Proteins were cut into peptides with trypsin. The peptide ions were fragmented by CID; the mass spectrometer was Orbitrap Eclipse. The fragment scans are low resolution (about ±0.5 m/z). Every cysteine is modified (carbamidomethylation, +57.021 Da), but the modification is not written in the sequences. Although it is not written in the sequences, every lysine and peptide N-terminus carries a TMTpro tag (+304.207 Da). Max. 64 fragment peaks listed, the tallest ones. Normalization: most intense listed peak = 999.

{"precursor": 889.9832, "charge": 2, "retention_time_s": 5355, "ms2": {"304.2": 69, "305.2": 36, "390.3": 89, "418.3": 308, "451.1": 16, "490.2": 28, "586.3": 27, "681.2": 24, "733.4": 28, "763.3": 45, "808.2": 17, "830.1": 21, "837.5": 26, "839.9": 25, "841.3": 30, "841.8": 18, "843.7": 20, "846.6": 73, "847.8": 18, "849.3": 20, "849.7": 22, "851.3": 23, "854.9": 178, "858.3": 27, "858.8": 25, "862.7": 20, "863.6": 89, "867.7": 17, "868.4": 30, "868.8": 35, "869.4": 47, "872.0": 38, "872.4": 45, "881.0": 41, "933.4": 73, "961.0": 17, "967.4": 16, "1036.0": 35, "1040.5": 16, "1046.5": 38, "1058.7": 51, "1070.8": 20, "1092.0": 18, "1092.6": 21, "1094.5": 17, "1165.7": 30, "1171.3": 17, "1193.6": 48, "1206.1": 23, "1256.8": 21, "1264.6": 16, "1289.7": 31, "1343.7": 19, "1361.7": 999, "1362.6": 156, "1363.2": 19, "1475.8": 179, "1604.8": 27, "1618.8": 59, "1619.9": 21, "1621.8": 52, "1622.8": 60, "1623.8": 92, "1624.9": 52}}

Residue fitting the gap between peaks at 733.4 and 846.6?
With a residue mass of 113.1, leucine or isoleucine (L/I) matches the gap of 113.2.

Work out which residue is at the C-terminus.
Arginine (R).

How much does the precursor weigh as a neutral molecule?
That works out to 1777.952 Da: (m/z − 1.00728) × 2.

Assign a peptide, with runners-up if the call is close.
IPAFIGLGSEADER (prob. 99%)

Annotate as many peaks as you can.
y2 = 304.2; a1 = 390.3; b1 = 418.3; y4 = 490.2; b3 = 586.3; b4 = 733.4; y7 = 763.3; b5 = 846.6; y8-H2O = 858.3; parent-H2O++ = 881.0; y9 = 933.4; y10 = 1046.5; y11 = 1193.6; b10 = 1289.7; y13 = 1361.7; y13 13C = 1362.6; b12 = 1475.8; b13 = 1604.8

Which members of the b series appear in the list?
b1, b3, b4, b5, b10, b12 and b13.

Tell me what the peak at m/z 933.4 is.
At m/z 933.4: y9, corresponding to the last 9 residues (GLGSEADER), charge 1+.